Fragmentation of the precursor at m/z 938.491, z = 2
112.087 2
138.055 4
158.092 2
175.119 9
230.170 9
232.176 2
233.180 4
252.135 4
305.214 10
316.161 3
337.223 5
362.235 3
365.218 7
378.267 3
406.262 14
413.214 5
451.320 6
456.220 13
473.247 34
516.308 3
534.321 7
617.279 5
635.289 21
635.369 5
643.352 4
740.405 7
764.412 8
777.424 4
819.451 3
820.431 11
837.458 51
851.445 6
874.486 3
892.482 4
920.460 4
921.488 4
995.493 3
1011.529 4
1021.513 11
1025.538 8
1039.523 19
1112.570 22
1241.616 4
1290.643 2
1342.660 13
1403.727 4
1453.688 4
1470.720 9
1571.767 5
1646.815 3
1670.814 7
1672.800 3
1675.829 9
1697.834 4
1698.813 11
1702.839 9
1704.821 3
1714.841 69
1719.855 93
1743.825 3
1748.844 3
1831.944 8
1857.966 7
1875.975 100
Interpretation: [+304.2071]-TQTESSTPPGIPGGSR
Conf.: firm, 99%
Modified residues: a TMTpro tag on the N-terminus | Formula: C72[13C]7H131N21[15N]2O29 | Monoisotopic mass: 1874.9659 Da | Share of listed intensity explained: 56% | Neutral mass: 1874.967 Da | Order not fixed by the main ion series: S6-T7, P12-S15
Peak assignments:
1875.98	prec
837.46	y9
473.25	y5
1112.57	y12
1039.52	b7
406.26	b1
1342.66	y14
456.22	y5-NH3
820.43	y9-NH3
1021.51	b7-H2O
305.21	tag ion
175.12	y1
1470.72	y15
764.41	b4
1025.54	y11
740.41	y8
534.32	b2
365.22	internal PPGI
851.45	b5
635.37	b3
920.46	b6-H2O
1241.62	y13
1011.53	a7
643.35	y7
252.14	internal PPG
921.49	y10-NH3
1403.73	b11
1453.69	y15-NH3
819.45	y9-H2O
516.31	b2-H2O
378.27	a1
158.09	y1-NH3
112.09	immonium R-NH3
1290.64	b10

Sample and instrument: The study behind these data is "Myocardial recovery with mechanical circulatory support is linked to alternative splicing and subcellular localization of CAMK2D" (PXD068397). The sample is from Homo sapiens. Protein digestion was performed with trypsin. Measurements were performed with Q Exactive HF-X as the instrument. Fragment peaks have been charge-reduced to 1+ wherever their charge could be determined.